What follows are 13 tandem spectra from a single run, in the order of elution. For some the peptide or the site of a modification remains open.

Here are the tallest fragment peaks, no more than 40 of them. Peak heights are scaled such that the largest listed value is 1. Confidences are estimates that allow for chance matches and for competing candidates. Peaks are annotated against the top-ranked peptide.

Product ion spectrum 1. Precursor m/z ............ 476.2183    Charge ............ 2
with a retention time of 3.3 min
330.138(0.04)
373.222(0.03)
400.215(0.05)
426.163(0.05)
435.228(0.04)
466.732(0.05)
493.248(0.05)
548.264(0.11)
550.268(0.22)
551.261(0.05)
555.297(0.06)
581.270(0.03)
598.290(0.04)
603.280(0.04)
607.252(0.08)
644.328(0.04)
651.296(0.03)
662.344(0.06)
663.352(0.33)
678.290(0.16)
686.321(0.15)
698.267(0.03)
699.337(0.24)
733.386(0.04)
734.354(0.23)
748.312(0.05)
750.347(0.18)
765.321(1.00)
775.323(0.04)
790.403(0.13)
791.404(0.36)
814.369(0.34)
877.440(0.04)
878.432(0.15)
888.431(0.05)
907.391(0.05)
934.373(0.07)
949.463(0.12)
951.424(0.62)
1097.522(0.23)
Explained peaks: 435.23 [y3 +PYR], 598.29 [y4 +Y], 699.34 [y5 +T], 814.37 [y6 +D], 581.27 [y4-NH3]
Top candidate: HDTYPYR
Estimated probability: 80%
Alternatives: another sequence or form (prob. 20%)

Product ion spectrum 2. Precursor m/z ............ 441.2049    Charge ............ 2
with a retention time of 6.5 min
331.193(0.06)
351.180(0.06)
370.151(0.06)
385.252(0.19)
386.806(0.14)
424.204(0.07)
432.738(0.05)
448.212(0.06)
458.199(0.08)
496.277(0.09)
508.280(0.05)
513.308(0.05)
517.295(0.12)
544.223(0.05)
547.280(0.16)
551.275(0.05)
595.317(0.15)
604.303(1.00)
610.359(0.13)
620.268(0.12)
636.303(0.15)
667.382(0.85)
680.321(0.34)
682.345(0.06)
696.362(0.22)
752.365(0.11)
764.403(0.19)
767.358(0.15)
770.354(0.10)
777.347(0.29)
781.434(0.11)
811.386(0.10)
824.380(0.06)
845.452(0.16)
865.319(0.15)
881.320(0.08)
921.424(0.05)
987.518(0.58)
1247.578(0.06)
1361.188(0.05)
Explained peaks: 448.21 [y4], 547.28 [y5 +V], 604.30 [y6 +G], 767.36 [y7 +Y]
Top candidate: NYGVGTDR
Estimated probability: 90%

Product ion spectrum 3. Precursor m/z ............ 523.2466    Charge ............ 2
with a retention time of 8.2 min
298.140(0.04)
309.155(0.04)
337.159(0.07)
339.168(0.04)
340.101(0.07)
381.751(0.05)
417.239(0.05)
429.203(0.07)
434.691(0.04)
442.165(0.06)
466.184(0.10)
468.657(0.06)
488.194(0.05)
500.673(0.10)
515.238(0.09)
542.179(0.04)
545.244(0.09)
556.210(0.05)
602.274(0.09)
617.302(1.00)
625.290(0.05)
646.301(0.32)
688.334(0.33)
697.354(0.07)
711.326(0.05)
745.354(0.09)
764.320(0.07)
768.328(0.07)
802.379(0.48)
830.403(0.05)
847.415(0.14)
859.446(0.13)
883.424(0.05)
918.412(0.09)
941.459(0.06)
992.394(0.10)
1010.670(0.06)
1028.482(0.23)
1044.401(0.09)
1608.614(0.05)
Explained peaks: 617.30 [y5], 309.16 [y5^2+], 688.33 [y6 +A], 802.38 [y7 +N], 429.20 [b5]
Top candidate: SGVNAPMNQK
Estimated probability: 50%
Alternatives: another sequence or form (prob. 50%)

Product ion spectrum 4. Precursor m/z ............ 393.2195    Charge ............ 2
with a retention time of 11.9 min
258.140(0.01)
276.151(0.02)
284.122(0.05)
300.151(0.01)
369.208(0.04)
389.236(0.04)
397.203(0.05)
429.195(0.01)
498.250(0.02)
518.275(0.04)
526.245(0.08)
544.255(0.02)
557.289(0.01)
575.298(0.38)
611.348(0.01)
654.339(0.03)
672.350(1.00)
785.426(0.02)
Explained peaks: 276.15 [y2 +EK], 389.24 [y3 +I], 518.28 [y4 +E], 575.30 [y5 +G], 672.35 [y6 +P], 397.20 [b4], 258.14 [y2-H2O], 557.29 [y5-H2O], 654.34 [y6-H2O], 369.21 [a4], 785.43 [parent], 284.12 [PGE internal], 300.15 [GEI internal], 429.20 [GEIE internal], 526.25 [PGEIE internal]
Top candidate: LPGEIEK
Estimated probability: 95%

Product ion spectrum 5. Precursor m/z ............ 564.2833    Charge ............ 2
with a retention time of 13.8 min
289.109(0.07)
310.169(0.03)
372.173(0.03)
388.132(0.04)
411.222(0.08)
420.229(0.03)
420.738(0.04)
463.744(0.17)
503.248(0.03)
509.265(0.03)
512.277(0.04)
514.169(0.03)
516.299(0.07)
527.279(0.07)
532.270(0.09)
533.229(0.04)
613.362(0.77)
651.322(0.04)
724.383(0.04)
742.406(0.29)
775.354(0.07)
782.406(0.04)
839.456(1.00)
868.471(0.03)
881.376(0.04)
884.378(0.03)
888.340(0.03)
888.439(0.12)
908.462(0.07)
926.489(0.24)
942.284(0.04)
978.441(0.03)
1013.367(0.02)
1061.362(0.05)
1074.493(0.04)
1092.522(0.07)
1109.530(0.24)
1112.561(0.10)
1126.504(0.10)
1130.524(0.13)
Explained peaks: 613.36 [y5], 742.41 [y6 +E], 839.46 [y7 +P], 420.23 [y7^2+], 926.49 [y8 +S], 463.74 [y8^2+], 289.11 [b3 +SNS], 724.38 [y6-H2O], 411.22 [y7-H2O^2+], 908.46 [y8-H2O]
Top candidate: SNSPEPEVIR
Estimated probability: 85%
Alternatives: another sequence or form (prob. 15%)

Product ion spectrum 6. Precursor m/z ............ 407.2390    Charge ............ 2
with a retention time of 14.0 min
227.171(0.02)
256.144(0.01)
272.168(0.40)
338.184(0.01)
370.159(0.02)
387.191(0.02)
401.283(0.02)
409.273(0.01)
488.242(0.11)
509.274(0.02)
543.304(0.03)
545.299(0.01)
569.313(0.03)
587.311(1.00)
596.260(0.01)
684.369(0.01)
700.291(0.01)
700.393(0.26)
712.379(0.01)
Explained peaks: 272.17 [y2 +PR], 387.19 [y3 +D], 587.31 [y5 +LS], 700.39 [y6 +I], 227.17 [b2 +LI], 569.31 [y5-H2O], 409.27 [b4-H2O]
Top candidate: LILSDPR
Estimated probability: 70%
Alternatives: another sequence or form (prob. 30%)

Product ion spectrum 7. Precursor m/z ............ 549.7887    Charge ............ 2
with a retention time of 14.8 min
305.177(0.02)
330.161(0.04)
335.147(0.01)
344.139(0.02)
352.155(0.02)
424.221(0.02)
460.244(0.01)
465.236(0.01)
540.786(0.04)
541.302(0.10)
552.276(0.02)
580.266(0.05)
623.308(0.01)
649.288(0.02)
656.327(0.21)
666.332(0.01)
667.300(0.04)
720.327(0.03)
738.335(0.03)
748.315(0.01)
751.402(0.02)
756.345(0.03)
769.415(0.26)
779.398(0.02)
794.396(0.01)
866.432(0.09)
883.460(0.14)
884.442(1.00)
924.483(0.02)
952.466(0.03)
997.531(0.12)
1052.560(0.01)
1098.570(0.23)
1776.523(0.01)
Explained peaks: no ion series assigned
Top candidate: unassigned

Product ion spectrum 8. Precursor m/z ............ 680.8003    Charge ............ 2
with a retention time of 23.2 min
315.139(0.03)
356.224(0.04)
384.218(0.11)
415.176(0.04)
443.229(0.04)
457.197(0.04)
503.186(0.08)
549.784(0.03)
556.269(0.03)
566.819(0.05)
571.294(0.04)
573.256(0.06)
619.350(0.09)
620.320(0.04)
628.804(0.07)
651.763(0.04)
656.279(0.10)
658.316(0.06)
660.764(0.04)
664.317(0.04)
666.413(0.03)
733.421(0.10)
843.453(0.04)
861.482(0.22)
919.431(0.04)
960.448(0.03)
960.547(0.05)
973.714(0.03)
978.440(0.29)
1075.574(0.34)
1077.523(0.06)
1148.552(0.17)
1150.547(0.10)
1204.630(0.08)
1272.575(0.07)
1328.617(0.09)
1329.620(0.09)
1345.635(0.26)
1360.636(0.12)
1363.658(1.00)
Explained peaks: no ion series assigned
Top candidate: no confident match

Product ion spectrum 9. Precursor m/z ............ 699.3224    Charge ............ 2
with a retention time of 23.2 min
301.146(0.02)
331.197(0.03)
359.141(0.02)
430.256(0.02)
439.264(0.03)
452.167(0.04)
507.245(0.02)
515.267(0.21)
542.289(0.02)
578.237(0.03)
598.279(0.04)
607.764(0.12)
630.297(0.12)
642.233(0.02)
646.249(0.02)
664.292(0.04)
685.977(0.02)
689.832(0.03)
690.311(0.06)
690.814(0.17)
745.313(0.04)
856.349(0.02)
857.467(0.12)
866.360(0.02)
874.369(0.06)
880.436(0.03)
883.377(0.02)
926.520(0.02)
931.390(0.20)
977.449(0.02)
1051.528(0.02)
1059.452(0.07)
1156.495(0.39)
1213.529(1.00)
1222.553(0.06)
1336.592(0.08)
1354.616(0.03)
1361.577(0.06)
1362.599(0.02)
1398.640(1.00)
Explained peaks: no ion series assigned
Top candidate: no confident match

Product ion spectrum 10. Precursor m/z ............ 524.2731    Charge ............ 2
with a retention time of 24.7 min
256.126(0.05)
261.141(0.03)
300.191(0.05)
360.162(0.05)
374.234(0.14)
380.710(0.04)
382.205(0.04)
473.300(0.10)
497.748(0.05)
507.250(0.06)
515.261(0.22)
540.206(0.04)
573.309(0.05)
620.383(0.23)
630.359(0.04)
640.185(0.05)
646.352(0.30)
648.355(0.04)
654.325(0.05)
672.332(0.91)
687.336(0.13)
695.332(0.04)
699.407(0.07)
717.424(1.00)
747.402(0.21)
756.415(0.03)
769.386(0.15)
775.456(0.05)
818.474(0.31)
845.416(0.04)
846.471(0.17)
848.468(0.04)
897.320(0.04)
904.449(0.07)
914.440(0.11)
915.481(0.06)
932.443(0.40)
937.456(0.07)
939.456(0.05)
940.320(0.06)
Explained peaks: 374.23 [y3 +LNK], 473.30 [y4 +V], 620.38 [y5 +F], 717.42 [y6 +P], 818.47 [y7 +T], 915.48 [y8-NH3], 769.39 [b7-H2O], 515.26 [parent-H2O^2+]
Top candidate: DNTPFVLNK
Estimated probability: 95%

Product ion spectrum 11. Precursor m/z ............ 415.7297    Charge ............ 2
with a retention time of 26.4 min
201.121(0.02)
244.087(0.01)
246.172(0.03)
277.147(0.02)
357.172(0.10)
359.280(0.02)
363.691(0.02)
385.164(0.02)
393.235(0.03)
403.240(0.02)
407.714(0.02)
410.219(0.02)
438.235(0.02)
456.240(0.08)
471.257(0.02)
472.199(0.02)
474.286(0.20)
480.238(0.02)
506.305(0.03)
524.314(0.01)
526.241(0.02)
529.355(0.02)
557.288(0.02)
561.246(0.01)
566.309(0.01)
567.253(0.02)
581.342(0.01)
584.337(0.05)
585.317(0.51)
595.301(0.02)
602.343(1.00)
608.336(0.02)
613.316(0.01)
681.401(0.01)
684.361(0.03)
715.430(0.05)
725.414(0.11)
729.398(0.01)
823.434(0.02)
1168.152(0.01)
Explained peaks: 474.29 [y4], 602.34 [y5 +Q], 715.43 [y6 +L], 357.17 [b3 +DLQ], 472.20 [b4 +D], 584.34 [y5-H2O], 585.32 [y5-NH3], 201.12 [a2], 456.24 [QDLV internal]
Top candidate: DLQDLVK
Estimated probability: 90%

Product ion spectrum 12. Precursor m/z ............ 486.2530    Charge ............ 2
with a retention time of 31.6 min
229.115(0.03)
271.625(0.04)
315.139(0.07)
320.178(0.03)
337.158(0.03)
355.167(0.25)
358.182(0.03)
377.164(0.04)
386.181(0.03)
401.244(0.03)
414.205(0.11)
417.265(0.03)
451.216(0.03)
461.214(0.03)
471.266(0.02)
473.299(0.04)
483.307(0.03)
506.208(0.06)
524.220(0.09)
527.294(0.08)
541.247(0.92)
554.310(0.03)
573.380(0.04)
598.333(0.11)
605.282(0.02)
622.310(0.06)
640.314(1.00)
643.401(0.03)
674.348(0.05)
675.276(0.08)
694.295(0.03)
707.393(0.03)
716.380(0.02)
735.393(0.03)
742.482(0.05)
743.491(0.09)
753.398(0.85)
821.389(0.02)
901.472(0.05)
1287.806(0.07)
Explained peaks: no ion series assigned
Top candidate: none found

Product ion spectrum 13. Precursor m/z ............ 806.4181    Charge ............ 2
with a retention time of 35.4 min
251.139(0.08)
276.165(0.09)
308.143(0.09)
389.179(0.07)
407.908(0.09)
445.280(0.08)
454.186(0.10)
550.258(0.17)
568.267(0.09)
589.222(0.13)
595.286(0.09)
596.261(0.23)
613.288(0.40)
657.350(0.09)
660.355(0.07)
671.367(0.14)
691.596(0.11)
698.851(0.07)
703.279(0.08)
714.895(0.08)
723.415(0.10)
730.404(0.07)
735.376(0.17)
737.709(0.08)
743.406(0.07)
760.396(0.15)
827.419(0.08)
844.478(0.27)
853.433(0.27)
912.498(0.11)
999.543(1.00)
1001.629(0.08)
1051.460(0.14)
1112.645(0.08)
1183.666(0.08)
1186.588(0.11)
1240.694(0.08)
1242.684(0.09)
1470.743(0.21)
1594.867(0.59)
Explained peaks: no ion series assigned
Top candidate: unidentified

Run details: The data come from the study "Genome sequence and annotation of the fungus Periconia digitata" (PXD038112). The sample is from Periconia digitata. The sample: strain: Y3 (CNCM I-4278); material: mycelium. The peptides result from digestion with trypsin. What were the spectra measured on? timsTOF Pro.